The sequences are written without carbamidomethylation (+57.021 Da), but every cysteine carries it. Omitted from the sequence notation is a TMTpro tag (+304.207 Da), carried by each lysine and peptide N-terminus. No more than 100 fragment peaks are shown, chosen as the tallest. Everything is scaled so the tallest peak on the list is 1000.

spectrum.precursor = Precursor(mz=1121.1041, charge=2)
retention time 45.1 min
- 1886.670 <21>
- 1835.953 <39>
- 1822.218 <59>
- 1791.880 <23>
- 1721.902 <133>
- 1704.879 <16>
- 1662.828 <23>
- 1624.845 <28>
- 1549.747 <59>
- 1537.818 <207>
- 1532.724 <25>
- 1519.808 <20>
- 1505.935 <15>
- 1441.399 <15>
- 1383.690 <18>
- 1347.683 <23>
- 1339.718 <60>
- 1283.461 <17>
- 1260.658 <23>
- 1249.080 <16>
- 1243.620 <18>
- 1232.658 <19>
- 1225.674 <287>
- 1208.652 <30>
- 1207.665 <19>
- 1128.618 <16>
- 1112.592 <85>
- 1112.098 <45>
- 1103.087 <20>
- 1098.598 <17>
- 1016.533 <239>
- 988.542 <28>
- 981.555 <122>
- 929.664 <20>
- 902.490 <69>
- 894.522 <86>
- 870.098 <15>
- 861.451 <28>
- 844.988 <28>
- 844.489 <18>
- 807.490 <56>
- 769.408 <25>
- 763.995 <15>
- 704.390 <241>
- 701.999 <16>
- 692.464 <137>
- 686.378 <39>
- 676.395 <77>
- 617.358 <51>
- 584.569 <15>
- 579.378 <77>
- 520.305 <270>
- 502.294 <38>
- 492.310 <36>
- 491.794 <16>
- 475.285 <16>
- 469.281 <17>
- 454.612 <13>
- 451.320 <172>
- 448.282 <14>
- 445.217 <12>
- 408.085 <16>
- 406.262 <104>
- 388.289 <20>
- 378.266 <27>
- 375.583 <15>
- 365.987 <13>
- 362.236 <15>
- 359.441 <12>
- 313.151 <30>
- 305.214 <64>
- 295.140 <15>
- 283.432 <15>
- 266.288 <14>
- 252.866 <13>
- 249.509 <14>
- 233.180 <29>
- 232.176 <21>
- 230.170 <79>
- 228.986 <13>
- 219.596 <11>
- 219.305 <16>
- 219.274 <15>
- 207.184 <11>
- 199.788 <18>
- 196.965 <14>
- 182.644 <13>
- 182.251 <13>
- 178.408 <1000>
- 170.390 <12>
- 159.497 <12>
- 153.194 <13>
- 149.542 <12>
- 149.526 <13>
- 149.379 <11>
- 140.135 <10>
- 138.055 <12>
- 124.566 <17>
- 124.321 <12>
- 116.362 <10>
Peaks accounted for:
- y1, 451.32
- y2, 579.38
- y3, 692.46
- y4, 807.49
- y5, 894.52
- y6, 981.56
- y7, 1128.62
- y8, 1225.67
- y9, 1339.72
- y11, 1537.82
- y11++, 769.41
- y12, 1624.85
- y13, 1721.90
- y13++, 861.45
- y14, 1835.95
- b1, 406.26
- b2, 520.31
- b3, 617.36
- b4, 704.39
- b6, 902.49
- b7, 1016.53
- b9, 1260.66
- b10, 1347.68
- b12, 1549.75
- b13, 1662.83
- y8-H2O, 1207.67
- y8-NH3, 1208.65
- y11-H2O, 1519.81
- y13-NH3, 1704.88
- b2-H2O, 502.29
- b4-H2O, 686.38
- b9-NH3, 1243.62
- b12-NH3, 1532.72
- a1, 378.27
- a2, 492.31
- a4, 676.40
- a7, 988.54
- a9, 1232.66
- precursor-H2O++, 1112.10
- precursor-NH3++, 1112.59
- int(PTN-H2O), 295.14
- int(PTN), 313.15
- tag ion, 305.21
Proposed peptide: TNPSPTNPFSSDLQK - 99%
Modified residues: only the fixed ones; Mass error: +0.1 ppm; Matched intensity: 62%; Bond coverage: 13 of 14; Protein: Protein numb homolog (NUMB, P49757); Residues: 631-645; Taxon: Homo sapiens; Precursor neutral mass: 2240.194 Da; Residues whose order the peaks leave open: P5-T6

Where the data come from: Source species: Homo sapiens. The proteins underwent trypsin digestion. Mass spectrometer: Orbitrap Fusion Lumos. Fragmentation method: HCD.